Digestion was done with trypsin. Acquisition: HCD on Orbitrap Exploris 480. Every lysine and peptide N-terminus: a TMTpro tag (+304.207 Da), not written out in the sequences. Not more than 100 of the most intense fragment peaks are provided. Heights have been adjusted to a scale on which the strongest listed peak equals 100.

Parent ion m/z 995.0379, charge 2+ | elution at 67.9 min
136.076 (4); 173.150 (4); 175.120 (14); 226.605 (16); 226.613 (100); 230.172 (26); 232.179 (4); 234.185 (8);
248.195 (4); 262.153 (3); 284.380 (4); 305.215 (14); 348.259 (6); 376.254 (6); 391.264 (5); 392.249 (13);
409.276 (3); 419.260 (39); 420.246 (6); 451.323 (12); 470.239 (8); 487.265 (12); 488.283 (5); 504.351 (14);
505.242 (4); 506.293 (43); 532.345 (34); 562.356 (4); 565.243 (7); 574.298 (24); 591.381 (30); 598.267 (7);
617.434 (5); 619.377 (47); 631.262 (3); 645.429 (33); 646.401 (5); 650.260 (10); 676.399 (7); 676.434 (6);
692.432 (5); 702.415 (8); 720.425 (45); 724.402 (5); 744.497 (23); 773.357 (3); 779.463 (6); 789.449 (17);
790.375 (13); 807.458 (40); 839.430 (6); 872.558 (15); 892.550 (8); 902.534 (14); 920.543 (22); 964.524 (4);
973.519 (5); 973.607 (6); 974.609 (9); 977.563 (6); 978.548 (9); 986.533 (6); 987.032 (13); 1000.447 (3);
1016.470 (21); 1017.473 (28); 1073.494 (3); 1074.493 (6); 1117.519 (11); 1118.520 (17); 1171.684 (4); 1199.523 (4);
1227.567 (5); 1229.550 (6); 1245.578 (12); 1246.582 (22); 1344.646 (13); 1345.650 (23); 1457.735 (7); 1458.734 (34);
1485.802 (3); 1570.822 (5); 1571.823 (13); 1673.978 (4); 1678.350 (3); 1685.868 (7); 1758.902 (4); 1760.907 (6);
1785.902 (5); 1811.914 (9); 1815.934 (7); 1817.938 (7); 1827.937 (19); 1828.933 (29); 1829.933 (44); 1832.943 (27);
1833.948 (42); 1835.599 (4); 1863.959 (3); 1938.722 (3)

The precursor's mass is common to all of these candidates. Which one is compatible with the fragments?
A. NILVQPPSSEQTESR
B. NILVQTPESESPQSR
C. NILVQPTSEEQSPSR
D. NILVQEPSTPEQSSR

B, i.e. NILVQTPESESPQSR.

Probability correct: 99%
Assigned peaks:
419.260,b1
532.345,b2
645.429,b3
574.298,y5
744.497,b4
1016.470,y9
872.558,b5
504.351,a2
175.120,y1
305.215,intact tag
987.032,p-NH3²⁺ M+1
790.375,y7
1344.646,y12
1245.578,y11
487.265,y4
1117.519,y10
470.239,y4-NH3
1457.735,y13
986.533,p-NH3²⁺
973.607,b6
1227.567,y11-H2O
391.264,a1
617.434,a3
1570.822,y14
262.153,y2